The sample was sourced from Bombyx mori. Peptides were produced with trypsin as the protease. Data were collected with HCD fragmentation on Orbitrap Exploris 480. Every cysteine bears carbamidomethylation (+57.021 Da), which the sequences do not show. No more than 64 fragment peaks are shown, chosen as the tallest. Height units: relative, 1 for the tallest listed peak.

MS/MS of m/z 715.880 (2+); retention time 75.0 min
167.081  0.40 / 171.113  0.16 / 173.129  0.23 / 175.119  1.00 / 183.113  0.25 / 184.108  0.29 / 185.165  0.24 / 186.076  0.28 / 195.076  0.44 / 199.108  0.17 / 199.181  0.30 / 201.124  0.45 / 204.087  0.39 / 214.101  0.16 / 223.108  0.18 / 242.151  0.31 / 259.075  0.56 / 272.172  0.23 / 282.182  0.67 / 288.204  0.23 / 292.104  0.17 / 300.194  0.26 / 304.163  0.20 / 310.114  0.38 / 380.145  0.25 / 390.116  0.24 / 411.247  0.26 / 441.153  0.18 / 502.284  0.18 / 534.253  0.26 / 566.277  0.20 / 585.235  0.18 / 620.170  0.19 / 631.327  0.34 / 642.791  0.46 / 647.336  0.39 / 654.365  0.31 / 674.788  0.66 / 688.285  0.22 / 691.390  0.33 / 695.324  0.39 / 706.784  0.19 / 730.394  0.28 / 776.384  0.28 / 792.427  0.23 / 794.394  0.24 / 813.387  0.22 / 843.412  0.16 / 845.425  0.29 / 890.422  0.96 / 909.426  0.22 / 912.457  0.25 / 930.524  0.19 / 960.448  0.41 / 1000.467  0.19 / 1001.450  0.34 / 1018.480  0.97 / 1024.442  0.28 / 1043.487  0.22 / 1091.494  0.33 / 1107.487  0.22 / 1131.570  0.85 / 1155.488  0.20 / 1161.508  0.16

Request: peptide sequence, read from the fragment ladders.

The precursor ion at m/z 715.880 carries charge 2+, so its neutral mass is 1429.745 Da.

y ions: C-terminus first, starting mass water plus a proton (19.018):
y1 175.119: +156.101 = R
y2 304.163: +129.044 = E
y4 534.253: +230.090 = a gap consistent with E + T, or M + V
y5 647.336: +113.083 = L/I
y6 776.384: +129.048 = E
y7 890.422: +114.038 = N
y8 1018.480: +128.058 = Q
y9 1131.570: +113.090 = L/I
Whole peptide (MH+) minus the last y ion: 299.18 = a gap consistent with L/I + W

b series, N-terminal end first, starting from the mass of a proton (1.007):
b2 201.124: +200.117 = a gap consistent with L/I + S, or T + V
b3 300.194: +99.070 = V

From these steps alone: [200.117]VLQNEL[230.090]ER. I and L are not distinguished.

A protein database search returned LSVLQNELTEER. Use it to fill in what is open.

200.117 Da is LS, whose residues add up to 200.116.
230.090 Da is TE, whose residues add up to 230.090.
Peptide mass: 1429.741 Da (calculated).

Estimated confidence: 99%
Annotation: 173.13 a_2; 175.12 y_1; 183.11 b_2-18; 201.12 b_2; 282.18 b_3-18; 300.19 b_3; 304.16 y_2; 534.25 y_4; 647.34 y_5; 776.38 y_6; 890.42 y_7; 1000.47 y_8-18; 1001.45 y_8-17; 1018.48 y_8; 1131.57 y_9
Likely co-fragmented peptide: QM(ox)MDDVEM(ox)MIR, charge 2, m/z 715.79; its peaks: 288.20 y_2; 566.28 y_4; 695.32 y_5; 794.39 y_6; 1024.44 y_8; 1155.49 y_9